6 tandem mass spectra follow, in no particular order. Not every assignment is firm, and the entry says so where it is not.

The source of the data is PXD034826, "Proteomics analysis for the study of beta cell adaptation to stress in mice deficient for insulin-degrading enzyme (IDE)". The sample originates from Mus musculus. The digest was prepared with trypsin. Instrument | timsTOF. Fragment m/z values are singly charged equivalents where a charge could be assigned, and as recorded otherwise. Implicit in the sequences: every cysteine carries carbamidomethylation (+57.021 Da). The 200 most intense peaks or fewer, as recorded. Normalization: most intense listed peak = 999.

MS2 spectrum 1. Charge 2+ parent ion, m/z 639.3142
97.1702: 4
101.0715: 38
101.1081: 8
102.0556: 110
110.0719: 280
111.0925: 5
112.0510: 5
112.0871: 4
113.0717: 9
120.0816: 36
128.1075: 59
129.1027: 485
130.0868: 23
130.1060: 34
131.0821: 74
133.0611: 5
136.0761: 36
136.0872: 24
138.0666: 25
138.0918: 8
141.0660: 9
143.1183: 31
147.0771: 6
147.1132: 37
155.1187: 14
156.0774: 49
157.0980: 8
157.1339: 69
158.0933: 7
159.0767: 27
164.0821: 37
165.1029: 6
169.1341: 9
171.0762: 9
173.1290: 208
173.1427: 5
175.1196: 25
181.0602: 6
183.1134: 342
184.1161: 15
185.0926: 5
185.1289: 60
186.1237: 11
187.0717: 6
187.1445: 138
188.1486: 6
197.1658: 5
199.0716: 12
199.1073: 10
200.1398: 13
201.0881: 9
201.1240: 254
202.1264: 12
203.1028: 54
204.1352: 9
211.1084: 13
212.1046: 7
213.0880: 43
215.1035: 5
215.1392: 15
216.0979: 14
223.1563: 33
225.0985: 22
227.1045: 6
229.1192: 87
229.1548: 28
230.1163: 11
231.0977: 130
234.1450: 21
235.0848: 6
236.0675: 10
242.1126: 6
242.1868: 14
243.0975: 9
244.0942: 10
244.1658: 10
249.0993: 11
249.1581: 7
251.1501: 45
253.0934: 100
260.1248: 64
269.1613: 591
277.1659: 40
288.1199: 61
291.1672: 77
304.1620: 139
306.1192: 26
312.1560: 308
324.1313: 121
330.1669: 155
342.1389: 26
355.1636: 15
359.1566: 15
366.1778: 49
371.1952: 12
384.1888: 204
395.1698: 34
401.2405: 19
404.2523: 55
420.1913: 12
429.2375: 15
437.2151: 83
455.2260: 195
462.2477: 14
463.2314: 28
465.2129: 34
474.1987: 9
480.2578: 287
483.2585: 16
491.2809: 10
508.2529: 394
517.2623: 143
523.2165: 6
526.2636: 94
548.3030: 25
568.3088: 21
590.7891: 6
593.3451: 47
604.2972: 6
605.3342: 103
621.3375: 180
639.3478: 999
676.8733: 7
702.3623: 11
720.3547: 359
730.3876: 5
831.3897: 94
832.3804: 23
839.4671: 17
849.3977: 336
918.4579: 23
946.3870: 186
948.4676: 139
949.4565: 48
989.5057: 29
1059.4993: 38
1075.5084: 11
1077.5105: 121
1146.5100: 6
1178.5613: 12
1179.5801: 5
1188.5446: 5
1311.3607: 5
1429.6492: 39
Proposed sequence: unassigned
Precursor neutral mass: 1276.614 Da

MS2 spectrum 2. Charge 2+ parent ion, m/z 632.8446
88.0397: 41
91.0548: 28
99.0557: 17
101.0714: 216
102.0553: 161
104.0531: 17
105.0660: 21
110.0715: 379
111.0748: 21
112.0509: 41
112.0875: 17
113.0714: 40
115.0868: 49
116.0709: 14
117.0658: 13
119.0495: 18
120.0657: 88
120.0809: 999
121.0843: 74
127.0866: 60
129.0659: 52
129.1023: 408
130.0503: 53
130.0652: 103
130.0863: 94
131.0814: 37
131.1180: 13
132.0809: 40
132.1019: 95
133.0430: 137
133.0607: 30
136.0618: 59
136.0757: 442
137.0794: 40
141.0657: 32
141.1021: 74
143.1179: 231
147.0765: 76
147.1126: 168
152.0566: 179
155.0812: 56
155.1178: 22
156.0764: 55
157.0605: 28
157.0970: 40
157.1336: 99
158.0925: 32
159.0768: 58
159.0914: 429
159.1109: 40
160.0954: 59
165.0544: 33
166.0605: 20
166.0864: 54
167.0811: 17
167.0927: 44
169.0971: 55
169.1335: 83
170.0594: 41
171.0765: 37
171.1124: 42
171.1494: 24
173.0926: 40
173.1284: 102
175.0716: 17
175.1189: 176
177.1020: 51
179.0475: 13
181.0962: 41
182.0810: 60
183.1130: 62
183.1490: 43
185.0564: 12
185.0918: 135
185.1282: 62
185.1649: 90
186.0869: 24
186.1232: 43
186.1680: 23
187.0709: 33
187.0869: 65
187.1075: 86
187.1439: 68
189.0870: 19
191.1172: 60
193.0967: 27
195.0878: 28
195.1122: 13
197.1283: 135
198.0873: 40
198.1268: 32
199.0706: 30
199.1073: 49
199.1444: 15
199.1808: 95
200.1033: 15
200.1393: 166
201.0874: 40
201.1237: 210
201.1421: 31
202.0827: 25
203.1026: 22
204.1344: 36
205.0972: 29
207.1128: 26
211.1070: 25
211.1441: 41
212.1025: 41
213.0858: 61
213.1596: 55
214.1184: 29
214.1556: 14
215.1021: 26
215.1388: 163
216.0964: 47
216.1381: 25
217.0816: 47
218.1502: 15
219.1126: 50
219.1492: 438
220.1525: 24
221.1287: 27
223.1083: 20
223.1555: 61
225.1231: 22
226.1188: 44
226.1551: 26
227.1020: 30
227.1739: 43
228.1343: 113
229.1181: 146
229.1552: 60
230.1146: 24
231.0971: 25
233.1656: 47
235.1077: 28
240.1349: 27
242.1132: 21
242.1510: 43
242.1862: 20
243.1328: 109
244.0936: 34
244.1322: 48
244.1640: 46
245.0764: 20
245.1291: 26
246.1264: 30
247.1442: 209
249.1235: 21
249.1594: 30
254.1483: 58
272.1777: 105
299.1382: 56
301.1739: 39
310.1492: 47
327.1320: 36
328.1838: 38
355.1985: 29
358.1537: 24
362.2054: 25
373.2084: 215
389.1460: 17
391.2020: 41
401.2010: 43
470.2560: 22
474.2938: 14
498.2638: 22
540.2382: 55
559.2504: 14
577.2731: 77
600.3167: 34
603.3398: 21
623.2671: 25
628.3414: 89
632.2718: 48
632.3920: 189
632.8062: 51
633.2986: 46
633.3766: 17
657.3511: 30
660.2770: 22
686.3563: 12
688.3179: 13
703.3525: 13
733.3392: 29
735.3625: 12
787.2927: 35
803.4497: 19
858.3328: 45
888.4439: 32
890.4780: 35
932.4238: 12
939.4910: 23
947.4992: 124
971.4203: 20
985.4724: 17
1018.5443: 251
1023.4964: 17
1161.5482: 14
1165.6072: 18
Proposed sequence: not identified
Precursor neutral mass: 1263.675 Da

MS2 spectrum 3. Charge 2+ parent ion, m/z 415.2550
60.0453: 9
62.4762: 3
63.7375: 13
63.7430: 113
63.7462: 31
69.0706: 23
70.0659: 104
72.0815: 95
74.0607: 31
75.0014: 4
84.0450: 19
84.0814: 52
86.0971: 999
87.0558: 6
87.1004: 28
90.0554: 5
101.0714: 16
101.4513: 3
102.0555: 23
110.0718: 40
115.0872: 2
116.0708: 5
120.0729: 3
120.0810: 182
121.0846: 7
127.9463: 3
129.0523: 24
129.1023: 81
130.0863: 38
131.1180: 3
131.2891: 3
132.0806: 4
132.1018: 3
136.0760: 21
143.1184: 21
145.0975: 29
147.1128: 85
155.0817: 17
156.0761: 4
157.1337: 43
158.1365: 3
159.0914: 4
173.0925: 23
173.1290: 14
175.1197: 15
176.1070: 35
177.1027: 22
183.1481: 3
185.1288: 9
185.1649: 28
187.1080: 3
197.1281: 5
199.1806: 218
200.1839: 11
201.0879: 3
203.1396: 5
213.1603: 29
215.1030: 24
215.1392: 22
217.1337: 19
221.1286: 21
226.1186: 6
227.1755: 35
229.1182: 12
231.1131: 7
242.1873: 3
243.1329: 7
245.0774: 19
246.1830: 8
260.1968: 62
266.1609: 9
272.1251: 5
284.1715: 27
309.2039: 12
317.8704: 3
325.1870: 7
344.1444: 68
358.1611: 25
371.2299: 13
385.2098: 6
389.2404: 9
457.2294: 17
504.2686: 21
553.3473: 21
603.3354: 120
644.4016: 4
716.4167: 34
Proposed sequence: IIVDELK 80%
Precursor neutral mass: 828.495 Da
Identified fragments: 72.0815 [imm V] | 84.0450 [imm E-H2O] | 84.0814 [imm K-NH3] | 86.0971 [imm L/I] | 87.1004 [imm L/I 13C] | 102.0555 [imm E] | 129.1023 [y(1)-H2O] | 130.0863 [y(1)-NH3] | 147.1128 [y(1)] | 185.1649 [IV-CO internal] | 187.1080 [VD-CO internal] | 199.1806 [a(2)] | 200.1839 [a(2) 13C] | 213.1603 [IV internal] | 215.1030 [VD internal] | 215.1392 [EL-CO internal] | 227.1755 [b(2)] | 242.1873 [y(2)-H2O] | 243.1329 [EL internal] | 245.0774 [DE internal] | 260.1968 [y(2)] | 344.1444 [VDE internal] | 358.1611 [DEL internal] | 371.2299 [y(3)-H2O] | 389.2404 [y(3)] | 457.2294 [IVDE internal] | 504.2686 [y(4)] | 603.3354 [y(5)] | 716.4167 [y(6)]

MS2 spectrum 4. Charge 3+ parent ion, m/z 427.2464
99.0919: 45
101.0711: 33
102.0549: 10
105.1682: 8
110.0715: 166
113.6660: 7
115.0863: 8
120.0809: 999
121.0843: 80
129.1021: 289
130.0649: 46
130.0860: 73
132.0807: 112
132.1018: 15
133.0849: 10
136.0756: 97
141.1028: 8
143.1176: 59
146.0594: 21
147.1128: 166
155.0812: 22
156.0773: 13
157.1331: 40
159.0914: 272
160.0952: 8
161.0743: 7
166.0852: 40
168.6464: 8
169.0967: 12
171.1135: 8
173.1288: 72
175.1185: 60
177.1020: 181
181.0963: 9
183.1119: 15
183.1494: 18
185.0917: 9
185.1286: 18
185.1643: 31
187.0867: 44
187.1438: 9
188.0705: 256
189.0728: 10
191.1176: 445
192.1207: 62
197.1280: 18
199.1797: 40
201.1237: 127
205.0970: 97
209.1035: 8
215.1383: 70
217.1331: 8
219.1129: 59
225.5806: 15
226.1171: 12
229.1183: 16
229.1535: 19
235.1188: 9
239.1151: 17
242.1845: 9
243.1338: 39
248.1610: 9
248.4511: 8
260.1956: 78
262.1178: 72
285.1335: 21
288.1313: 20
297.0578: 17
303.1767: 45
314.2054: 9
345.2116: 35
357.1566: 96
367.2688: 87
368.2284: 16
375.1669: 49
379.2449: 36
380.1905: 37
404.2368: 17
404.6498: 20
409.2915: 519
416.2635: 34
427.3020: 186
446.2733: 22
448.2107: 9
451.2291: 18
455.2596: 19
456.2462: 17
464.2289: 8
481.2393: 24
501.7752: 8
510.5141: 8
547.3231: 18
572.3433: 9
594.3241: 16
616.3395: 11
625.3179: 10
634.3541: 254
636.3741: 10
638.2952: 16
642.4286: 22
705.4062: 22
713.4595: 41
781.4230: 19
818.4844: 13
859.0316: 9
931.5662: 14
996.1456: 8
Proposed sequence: unidentified
Precursor neutral mass: 1278.717 Da

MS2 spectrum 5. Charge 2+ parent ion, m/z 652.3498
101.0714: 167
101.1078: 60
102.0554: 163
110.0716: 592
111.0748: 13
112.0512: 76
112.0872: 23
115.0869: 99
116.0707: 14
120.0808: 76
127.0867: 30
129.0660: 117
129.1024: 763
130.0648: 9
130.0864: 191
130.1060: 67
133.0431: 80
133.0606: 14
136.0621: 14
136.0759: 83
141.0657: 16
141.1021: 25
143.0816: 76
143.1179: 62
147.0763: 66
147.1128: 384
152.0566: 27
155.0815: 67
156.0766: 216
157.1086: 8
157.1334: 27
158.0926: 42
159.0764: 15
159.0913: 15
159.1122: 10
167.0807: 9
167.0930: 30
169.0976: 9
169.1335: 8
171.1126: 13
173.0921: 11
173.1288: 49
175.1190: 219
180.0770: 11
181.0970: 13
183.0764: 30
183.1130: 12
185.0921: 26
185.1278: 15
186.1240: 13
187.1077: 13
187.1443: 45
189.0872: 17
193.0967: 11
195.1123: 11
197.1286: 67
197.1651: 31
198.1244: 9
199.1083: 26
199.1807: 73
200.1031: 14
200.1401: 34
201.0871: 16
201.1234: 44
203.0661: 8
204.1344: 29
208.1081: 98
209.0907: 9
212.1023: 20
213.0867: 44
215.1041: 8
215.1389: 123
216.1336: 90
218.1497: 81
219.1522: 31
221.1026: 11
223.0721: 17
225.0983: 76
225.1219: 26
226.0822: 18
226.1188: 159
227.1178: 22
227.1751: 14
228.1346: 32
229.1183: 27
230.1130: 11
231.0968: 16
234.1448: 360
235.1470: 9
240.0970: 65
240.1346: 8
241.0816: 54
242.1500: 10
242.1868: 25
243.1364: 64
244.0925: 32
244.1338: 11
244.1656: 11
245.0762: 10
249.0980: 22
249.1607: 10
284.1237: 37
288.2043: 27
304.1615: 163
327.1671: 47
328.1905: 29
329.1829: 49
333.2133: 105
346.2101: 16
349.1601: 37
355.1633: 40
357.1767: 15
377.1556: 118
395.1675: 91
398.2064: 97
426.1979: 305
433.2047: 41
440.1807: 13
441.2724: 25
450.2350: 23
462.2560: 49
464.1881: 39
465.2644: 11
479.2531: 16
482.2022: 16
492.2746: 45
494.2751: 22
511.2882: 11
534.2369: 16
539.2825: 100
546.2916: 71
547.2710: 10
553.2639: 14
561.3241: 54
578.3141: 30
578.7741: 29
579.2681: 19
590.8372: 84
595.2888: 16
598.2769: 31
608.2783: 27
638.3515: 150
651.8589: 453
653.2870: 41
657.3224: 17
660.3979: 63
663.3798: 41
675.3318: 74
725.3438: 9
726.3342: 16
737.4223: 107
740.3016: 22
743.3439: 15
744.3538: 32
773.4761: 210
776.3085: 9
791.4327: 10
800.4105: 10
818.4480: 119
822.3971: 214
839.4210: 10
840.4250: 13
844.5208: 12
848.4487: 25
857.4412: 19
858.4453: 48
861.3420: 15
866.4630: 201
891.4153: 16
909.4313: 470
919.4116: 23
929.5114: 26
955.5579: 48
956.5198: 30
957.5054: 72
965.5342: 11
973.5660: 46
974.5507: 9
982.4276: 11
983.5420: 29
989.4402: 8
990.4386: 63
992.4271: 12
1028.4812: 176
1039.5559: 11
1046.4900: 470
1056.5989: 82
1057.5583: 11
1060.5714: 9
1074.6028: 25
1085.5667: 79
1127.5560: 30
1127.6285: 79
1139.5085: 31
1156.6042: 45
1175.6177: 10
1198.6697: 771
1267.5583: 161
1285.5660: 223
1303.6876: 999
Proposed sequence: unknown
Precursor neutral mass: 1302.685 Da

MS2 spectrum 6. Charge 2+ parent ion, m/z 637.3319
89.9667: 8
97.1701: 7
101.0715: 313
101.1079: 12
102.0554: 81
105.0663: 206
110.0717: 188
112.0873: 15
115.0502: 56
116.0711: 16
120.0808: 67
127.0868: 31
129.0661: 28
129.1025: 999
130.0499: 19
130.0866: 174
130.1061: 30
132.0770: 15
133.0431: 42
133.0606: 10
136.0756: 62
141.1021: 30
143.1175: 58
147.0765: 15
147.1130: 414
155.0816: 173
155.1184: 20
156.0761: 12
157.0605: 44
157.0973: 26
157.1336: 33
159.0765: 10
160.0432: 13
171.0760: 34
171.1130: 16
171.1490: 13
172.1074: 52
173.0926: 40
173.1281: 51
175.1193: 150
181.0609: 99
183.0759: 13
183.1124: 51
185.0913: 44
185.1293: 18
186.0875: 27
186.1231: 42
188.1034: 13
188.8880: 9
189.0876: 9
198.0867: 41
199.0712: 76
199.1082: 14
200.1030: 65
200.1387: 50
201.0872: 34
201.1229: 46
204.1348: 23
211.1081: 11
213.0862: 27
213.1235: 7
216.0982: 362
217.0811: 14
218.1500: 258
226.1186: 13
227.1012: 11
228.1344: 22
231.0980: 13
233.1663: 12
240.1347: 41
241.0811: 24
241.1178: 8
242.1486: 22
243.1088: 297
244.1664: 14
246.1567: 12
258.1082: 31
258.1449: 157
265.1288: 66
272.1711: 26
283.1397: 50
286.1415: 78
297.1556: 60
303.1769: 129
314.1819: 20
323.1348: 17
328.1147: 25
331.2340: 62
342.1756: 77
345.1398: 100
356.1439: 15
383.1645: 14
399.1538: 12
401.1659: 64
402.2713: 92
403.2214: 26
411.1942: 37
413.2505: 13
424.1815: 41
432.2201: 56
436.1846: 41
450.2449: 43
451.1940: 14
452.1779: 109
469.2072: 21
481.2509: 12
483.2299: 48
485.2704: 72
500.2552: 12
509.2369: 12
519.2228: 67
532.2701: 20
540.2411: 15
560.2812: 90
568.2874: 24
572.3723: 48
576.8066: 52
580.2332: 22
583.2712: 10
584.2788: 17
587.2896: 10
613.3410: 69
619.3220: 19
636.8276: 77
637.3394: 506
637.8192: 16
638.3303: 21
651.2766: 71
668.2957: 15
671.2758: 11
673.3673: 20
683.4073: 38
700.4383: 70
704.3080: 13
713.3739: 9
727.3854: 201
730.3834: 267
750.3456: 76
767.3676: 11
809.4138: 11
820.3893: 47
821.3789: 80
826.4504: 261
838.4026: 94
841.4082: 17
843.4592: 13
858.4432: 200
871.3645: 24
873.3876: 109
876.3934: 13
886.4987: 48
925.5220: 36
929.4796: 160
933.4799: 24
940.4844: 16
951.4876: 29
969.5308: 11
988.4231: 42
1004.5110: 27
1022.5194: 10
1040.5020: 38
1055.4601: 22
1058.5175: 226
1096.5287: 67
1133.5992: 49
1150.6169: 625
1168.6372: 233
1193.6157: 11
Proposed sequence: no reliable match
Precursor neutral mass: 1272.649 Da